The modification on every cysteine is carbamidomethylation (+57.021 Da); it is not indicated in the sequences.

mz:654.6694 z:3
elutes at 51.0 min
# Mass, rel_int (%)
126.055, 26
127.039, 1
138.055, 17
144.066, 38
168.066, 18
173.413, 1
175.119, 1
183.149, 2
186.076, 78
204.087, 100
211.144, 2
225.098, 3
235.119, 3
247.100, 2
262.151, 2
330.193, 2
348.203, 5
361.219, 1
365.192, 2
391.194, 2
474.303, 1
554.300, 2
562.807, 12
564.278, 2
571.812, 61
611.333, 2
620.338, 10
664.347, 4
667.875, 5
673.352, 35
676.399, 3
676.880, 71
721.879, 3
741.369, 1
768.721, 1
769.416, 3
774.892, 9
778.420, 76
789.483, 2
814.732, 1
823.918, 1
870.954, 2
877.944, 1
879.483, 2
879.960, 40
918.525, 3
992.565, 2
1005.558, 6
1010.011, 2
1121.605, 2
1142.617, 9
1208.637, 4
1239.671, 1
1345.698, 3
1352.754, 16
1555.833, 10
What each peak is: y1+ +R 175.119, y2+ +S 262.151, y3+ +V 361.219, y4+ +L 474.303, y6+ +TT 676.399, y7+ +I 789.483, y8+ +E 918.525, y9+ +S 1005.558, y10+ +H 1142.617, y10++ 571.812, y11+ +P 1239.671, y11++ 620.338, b2+ +LP 211.144, b3+ +H 348.203, b5+ +SE 564.278, y10-H2O++ 562.807, y11-H2O++ 611.333, b3-H2O+ 330.193, a2+ 183.149, ox HexNAc fragment 138.055, ox HexNAc fragment 144.066, ox HexNAc-2H2O 168.066, ox HexNAc-H2O 186.076, ox HexNAc 204.087, Y0++ 676.880, Y0+ 1352.754, Y1+ 1555.833, internal HS 225.098, internal PH 235.119
Plausible peptides:
  LPHSEITTLVSR + O-linked sugar of composition HexNAc3 (+609.238 Da) (site open), 0.90
Observed mass: 1960.986 Da

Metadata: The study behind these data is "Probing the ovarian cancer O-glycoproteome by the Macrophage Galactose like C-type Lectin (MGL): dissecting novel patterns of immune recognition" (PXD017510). In terms of species, the sample is from Homo sapiens. The study probes the ovarian cancer O-glycoproteome for Tn-carrying glycopeptides that bind the dendritic cell lectin MGL, using lectin weak affinity chromatography with MGL or VVA on glycoengineered ovarian cancer cells (COSMC knockout SimpleCells) and tumor tissues. These runs are VVA-enriched glycopeptides from total cell lysate or secretome of two ovarian cancer cell lines. Conditions of this sample: strain: OVCAR-3; material: total cell lysate; genotype: COSMC knockout (SimpleCell); medium: RPMI 1640 with 10% fetal calf serum; health: ovarian cancer; extract: VVA lectin weak affinity chromatography Tn-glycopeptide enrichment. The enzyme used for digestion was trypsin. How were the spectra acquired? On Orbitrap Fusion, using HCD.